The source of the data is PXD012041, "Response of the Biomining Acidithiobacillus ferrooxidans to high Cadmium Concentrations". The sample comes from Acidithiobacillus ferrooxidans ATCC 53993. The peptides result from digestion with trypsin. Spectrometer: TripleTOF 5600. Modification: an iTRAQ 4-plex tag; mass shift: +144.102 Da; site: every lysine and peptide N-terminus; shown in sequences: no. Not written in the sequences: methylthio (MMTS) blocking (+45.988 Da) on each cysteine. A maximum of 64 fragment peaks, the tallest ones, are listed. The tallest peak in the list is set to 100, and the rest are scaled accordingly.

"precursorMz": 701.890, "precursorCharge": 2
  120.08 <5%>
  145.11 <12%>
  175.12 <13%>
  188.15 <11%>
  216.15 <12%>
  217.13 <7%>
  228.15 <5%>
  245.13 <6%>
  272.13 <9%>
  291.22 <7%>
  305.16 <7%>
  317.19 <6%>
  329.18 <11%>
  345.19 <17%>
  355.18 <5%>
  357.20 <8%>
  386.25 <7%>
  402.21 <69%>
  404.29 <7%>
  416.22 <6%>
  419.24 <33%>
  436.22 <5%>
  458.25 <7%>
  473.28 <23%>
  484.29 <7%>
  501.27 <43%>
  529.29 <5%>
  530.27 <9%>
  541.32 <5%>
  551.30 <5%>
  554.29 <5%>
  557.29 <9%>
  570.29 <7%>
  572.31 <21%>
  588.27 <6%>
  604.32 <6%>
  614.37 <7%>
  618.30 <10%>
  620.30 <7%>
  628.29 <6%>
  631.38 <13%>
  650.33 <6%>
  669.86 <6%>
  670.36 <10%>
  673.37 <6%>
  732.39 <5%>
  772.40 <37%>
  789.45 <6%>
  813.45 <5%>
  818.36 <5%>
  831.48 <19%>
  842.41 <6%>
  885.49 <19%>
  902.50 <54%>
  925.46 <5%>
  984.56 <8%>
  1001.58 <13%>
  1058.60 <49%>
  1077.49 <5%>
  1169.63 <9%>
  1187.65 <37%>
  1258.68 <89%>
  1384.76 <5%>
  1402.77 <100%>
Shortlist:
  AEGVAEALVPFR | 0.99
Modified residues: only the fixed ones
Formula: C61[13C]3H103N16[15N]O18
Monoisotopic mass: 1401.7738 Da
Backbone bonds with an ion: 9 of 11
Protein: Glucose-6-phosphate isomerase (pgi, B7J9B5)
Residues: 440-451
Measured neutral mass: 1401.765 Da
Order not shown by the fragments: E6-A7, P10-F11
Fragment matches: 402.21 (b3); 902.50 (y8); 1058.60 (y10); 501.27 (b4); 1187.65 (y11); 772.40 (b7); 419.24 (y3); 572.31 (b5); 885.49 (b8); 831.48 (y7); 345.19 (b2); 1001.58 (y9); 175.12 (y1); 188.15 (a1); 272.13 (AEA internal); 1169.63 (y11-H2O); 984.56 (b9); 305.16 (y2-NH3); 614.37 (y5-NH3); 317.19 (a2); 120.08 (imm. F); 813.45 (y7-H2O)